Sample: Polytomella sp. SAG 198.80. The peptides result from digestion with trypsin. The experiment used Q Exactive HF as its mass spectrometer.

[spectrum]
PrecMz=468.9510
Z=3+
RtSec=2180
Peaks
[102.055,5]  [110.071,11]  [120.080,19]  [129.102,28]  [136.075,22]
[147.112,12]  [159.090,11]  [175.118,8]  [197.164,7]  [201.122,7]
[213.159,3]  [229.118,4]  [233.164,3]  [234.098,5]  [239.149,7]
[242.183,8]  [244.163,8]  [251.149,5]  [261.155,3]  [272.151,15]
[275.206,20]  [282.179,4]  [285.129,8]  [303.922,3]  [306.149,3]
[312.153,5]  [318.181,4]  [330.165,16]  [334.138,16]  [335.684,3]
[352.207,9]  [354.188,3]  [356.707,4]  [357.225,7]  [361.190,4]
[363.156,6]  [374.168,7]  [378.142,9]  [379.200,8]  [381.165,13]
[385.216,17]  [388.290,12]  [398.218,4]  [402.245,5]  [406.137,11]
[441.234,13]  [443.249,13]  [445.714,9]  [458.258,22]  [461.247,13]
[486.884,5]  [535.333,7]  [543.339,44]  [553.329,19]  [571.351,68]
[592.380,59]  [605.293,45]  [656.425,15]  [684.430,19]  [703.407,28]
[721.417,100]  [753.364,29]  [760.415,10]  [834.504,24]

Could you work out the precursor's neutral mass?
With 1.00728 as the proton mass, (m/z − 1.00728) × 3 = 1403.831 Da.

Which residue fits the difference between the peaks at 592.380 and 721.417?
Here the gap is 129.037, a match for glutamate (E) with its residue mass of 129.043.

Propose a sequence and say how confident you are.
KLSELLEGFIKK
Conf.: 0.99

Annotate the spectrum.
721.417 = y6 | 592.380 = y5 | 703.407 = y6-18 | 129.102 = y1-18 | 834.504 = y7 | 458.258 = b4 | 275.206 = y2 | 120.080 = immonium F | 684.430 = b6 | 553.329 = b5-18 | 334.138 = int. EGF | 330.165 = int. LSE | 443.249 = int. LSEL | 441.234 = b4-17 | 388.290 = y3 | 147.112 = y1 | 352.207 = y6-18^2 | 242.183 = b2 | 201.122 = int. LS | 102.055 = immonium E | 312.153 = int. LSE-18 | 318.181 = int. GFI

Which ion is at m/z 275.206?
It is y2 at m/z 275.206: the last 2 residues (KK), charge 1+.

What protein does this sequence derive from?
Translation initiation factor IF2/IF5 domain-containing protein (PPAR00522_LOCUS9651, A0A7S0V1M0, Polytomella parva), residues 84 to 95.